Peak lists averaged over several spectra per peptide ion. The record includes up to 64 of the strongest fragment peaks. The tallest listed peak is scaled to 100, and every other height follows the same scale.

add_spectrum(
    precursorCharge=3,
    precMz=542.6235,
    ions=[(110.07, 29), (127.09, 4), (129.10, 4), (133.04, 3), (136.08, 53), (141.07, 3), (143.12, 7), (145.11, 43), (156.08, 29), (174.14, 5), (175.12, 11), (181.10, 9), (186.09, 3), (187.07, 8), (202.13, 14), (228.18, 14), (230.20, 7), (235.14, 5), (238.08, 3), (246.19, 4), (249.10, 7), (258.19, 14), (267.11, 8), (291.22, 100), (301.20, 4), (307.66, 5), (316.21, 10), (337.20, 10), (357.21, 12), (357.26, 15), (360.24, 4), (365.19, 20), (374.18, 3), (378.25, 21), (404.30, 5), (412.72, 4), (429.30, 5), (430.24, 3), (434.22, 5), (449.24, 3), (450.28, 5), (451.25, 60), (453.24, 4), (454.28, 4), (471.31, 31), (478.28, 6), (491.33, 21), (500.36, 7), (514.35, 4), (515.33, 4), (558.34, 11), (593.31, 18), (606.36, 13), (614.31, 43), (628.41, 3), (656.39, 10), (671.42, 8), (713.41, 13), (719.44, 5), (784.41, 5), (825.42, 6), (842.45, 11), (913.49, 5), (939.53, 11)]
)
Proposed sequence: [iTRAQ4plex]-LVNANGEAVYC[Carbamidomethyl]K[iTRAQ4plex] (0.99)
Modifications: an iTRAQ 4-plex tag on the N-terminus, carbamidomethylation on C11 and an iTRAQ 4-plex tag on K12
Molecular formula: C65[13C]6H116N18[15N]2O21S
Calculated mass: 1624.8487 Da
Share of listed intensity explained: 54%
Backbone bonds with an ion: 10 of 11
Residues whose order the peaks leave open: A4-N5
Peak annotations: 291.22 = y1+, 451.25 = y2+, 136.08 = imm. Y, 614.31 = y3+, 145.11 = cleaved tag, 471.31 = b3+, 357.26 = b2+, 258.19 = b1+, 713.41 = b6+, 842.45 = b7+, 656.39 = b5+, 187.07 = int GE, 230.20 = a1+, 825.42 = b7-NH3+, 913.49 = b8+, 784.41 = y5+, 434.22 = y2-NH3+, 307.66 = y3++, 454.28 = b3-NH3+, 133.04 = imm. C(cam), 186.09 = int NA

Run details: Sample species: Plasmodium falciparum. These are HCD spectra.